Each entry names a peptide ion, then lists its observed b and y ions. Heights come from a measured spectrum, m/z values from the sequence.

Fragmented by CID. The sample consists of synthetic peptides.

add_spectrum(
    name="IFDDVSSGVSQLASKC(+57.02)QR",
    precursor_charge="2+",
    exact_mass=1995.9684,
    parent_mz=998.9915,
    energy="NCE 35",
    ions=[(303.178, 3, "y2"), (376.187, 4, "b3"), (463.208, 29, "y3"), (491.214, 8, "b4"), (539.277, 3, "y9(2+)"), (590.282, 4, "b5"), (591.303, 23, "y4"), (617.322, 3, "y11(2+)"), (677.314, 3, "b6"), (678.335, 59, "y5"), (704.354, 25, "y13(2+)"), (749.372, 66, "y6"), (753.888, 68, "y14(2+)"), (764.346, 3, "b7"), (811.402, 32, "y15(2+)"), (821.368, 6, "b8"), (847.906, 1, "b16(2+)"), (862.456, 43, "y7"), (868.915, 34, "y16(2+)"), (911.936, 2, "b17(2+)"), (920.436, 12, "b9"), (942.449, 17, "y17(2+)"), (990.515, 77, "y8"), (1007.468, 1, "b10"), (1077.547, 100, "y9"), (1135.527, 6, "b11"), (1176.615, 15, "y10"), (1233.637, 45, "y11"), (1248.611, 11, "b12"), (1319.648, 6, "b13"), (1320.669, 37, "y12"), (1406.680, 4, "b14"), (1407.701, 54, "y13"), (1506.769, 8, "y14"), (1534.775, 4, "b15"), (1621.796, 2, "y15"), (1694.805, 4, "b16"), (1736.823, 3, "y16"), (1822.864, 3, "b17"), (1883.892, 1, "y17")]
)

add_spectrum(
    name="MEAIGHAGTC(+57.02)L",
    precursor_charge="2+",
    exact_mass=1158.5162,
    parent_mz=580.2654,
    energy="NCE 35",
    ions=[(261.090, 49, "b2"), (292.133, 14, "y2"), (320.150, 1, "b6(2+)"), (332.127, 57, "b3"), (355.668, 1, "b7(2+)"), (358.163, 1, "y7(2+)"), (384.179, 1, "b8(2+)"), (393.180, 5, "y3"), (414.705, 1, "y8(2+)"), (434.703, 5, "b9(2+)"), (445.212, 18, "b4"), (450.202, 20, "y4"), (450.224, 20, "y9(2+)"), (502.233, 3, "b5"), (514.718, 70, "b10(2+)"), (514.745, 70, "y10(2+)"), (521.239, 11, "y5"), (639.292, 11, "b6"), (658.298, 7, "y6"), (710.329, 10, "b7"), (715.319, 95, "y7"), (767.350, 9, "b8"), (828.403, 39, "y8"), (868.398, 23, "b9"), (899.440, 100, "y9"), (1028.429, 16, "b10"), (1028.483, 16, "y10")]
)

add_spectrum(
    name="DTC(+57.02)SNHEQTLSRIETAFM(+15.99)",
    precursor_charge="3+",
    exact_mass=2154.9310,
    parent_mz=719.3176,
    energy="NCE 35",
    ions=[(217.082, 5, "b2"), (313.122, 14, "y2"), (358.127, 13, "b6(2+)"), (377.113, 1, "b3"), (384.159, 4, "y3"), (442.221, 2, "y7(2+)"), (464.145, 2, "b4"), (485.206, 9, "y4"), (537.201, 3, "b9(2+)"), (542.279, 5, "y9(2+)"), (578.188, 6, "b5"), (592.803, 5, "y10(2+)"), (614.249, 3, "y5"), (637.259, 11, "b11(2+)"), (715.246, 1, "b6"), (715.310, 1, "b12(2+)"), (721.353, 1, "y12(2+)"), (727.333, 1, "y6"), (771.852, 9, "b13(2+)"), (836.373, 35, "b14(2+)"), (844.289, 40, "b7"), (883.434, 6, "y7"), (886.897, 19, "b15(2+)"), (890.420, 5, "y15(2+)"), (922.416, 70, "b16(2+)"), (970.435, 7, "y16(2+)"), (970.466, 7, "y8"), (972.348, 5, "b8"), (995.950, 100, "b17(2+)"), (1073.395, 1, "b9"), (1083.550, 1, "y9"), (1184.598, 1, "y10"), (1186.479, 2, "b10"), (1273.511, 2, "b11"), (1312.657, 1, "y11"), (1429.612, 1, "b12"), (1692.801, 1, "y14")]
)

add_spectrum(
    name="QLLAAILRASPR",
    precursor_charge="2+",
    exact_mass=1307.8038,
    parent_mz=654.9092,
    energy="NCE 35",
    ions=[(242.150, 22, "b2"), (272.172, 42, "y2"), (350.217, 9, "y6(2+)"), (355.234, 59, "b3"), (359.204, 26, "y3"), (426.271, 77, "b4"), (430.241, 70, "y4"), (440.292, 19, "b8(2+)"), (442.277, 13, "y8(2+)"), (475.811, 10, "b9(2+)"), (497.308, 100, "b5"), (519.327, 20, "b10(2+)"), (534.338, 64, "y10(2+)"), (586.342, 18, "y5"), (590.880, 40, "y11(2+)"), (610.392, 46, "b6"), (699.426, 32, "y6"), (723.476, 11, "b7"), (812.510, 23, "y7"), (879.577, 48, "b8"), (883.547, 35, "y8"), (950.615, 26, "b9"), (954.584, 35, "y9"), (1037.647, 54, "b10"), (1067.668, 48, "y10"), (1134.699, 36, "b11"), (1180.752, 11, "y11")]
)

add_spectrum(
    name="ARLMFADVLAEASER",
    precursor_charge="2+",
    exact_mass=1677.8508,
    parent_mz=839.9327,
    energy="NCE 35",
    ions=[(304.162, 1, "y2"), (341.230, 1, "b3"), (388.201, 1, "y7(2+)"), (391.194, 2, "y3"), (403.205, 1, "b7(2+)"), (452.739, 1, "b8(2+)"), (462.231, 23, "y4"), (472.270, 2, "b4"), (495.249, 1, "y9(2+)"), (509.281, 1, "b9(2+)"), (544.800, 4, "b10(2+)"), (591.273, 6, "y5"), (604.301, 1, "y11(2+)"), (609.321, 1, "b11(2+)"), (619.338, 3, "b5"), (644.840, 1, "b12(2+)"), (662.310, 12, "y6"), (669.822, 1, "y12(2+)"), (688.356, 1, "b13(2+)"), (690.376, 5, "b6"), (726.364, 1, "y13(2+)"), (752.877, 1, "b14(2+)"), (775.394, 13, "y7"), (805.403, 94, "b7"), (874.463, 100, "y8"), (904.471, 9, "b8"), (989.490, 19, "y9"), (1017.555, 12, "b9"), (1060.527, 23, "y10"), (1088.592, 11, "b10"), (1207.595, 20, "y11"), (1217.635, 31, "b11"), (1288.672, 8, "b12"), (1338.636, 10, "y12"), (1375.704, 3, "b13"), (1451.720, 16, "y13"), (1504.746, 16, "b14")]
)

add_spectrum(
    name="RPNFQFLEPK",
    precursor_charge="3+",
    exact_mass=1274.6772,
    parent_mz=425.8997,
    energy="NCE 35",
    ions=[(127.584, 1, "b2(2+)"), (147.113, 1, "y1"), (184.606, 1, "b3(2+)"), (187.108, 1, "y3(2+)"), (243.650, 7, "y4(2+)"), (244.166, 22, "y2"), (254.161, 74, "b2"), (258.140, 5, "b4(2+)"), (317.184, 22, "y5(2+)"), (322.169, 67, "b5(2+)"), (368.204, 15, "b3"), (373.208, 25, "y3"), (381.213, 20, "y6(2+)"), (395.703, 57, "b6(2+)"), (452.245, 27, "b7(2+)"), (454.747, 10, "y7(2+)"), (486.292, 55, "y4"), (511.769, 45, "y8(2+)"), (515.273, 20, "b4"), (516.767, 21, "b8(2+)"), (560.295, 1, "y9(2+)"), (565.293, 2, "b9(2+)"), (633.361, 100, "y5"), (643.331, 17, "b5"), (761.419, 7, "y6"), (790.399, 5, "b6"), (903.484, 1, "b7"), (908.488, 1, "y7"), (1032.526, 1, "b8")]
)

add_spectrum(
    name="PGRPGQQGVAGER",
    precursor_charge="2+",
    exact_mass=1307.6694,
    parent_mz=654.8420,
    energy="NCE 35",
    ions=[(304.162, 1, "y2"), (311.183, 37, "b3"), (361.183, 3, "y3"), (361.191, 3, "b7(2+)"), (389.701, 1, "b8(2+)"), (408.235, 2, "b4"), (432.220, 10, "y4"), (439.236, 3, "b9(2+)"), (465.257, 2, "b5"), (474.754, 4, "b10(2+)"), (499.754, 6, "y10(2+)"), (503.265, 2, "b11(2+)"), (531.289, 4, "y5"), (577.805, 8, "y11(2+)"), (588.310, 16, "y6"), (593.315, 7, "b6"), (606.316, 15, "y12(2+)"), (716.369, 6, "y7"), (721.374, 4, "b7"), (844.427, 3, "y8"), (877.464, 18, "b9"), (901.449, 3, "y9"), (948.501, 12, "b10"), (998.501, 100, "y10"), (1005.522, 4, "b11"), (1134.565, 59, "b12"), (1154.603, 1, "y11")]
)

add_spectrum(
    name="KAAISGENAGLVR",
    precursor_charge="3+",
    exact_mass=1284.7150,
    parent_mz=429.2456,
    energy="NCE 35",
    ions=[(136.092, 1, "b3(2+)"), (175.119, 4, "y1"), (194.139, 2, "y3(2+)"), (200.139, 1, "b2"), (222.650, 1, "y4(2+)"), (236.150, 1, "b5(2+)"), (258.169, 5, "y5(2+)"), (264.661, 1, "b6(2+)"), (271.176, 1, "b3"), (274.187, 37, "y2"), (315.190, 20, "y6(2+)"), (329.182, 7, "b7(2+)"), (379.711, 1, "y7(2+)"), (384.261, 17, "b4"), (386.203, 18, "b8(2+)"), (387.271, 17, "y3"), (408.222, 27, "y8(2+)"), (421.722, 79, "b9(2+)"), (444.293, 100, "y4"), (450.233, 8, "b10(2+)"), (451.738, 7, "y9(2+)"), (471.293, 4, "b5"), (506.775, 11, "b11(2+)"), (508.280, 2, "y10(2+)"), (515.330, 12, "y5"), (528.314, 3, "b6"), (556.309, 4, "b12(2+)"), (579.317, 1, "y12(2+)"), (629.373, 8, "y6"), (657.357, 11, "b7"), (758.416, 1, "y7"), (771.400, 7, "b8"), (815.437, 1, "y8"), (842.437, 1, "b9"), (899.458, 1, "b10"), (902.469, 1, "y9"), (1012.542, 1, "b11")]
)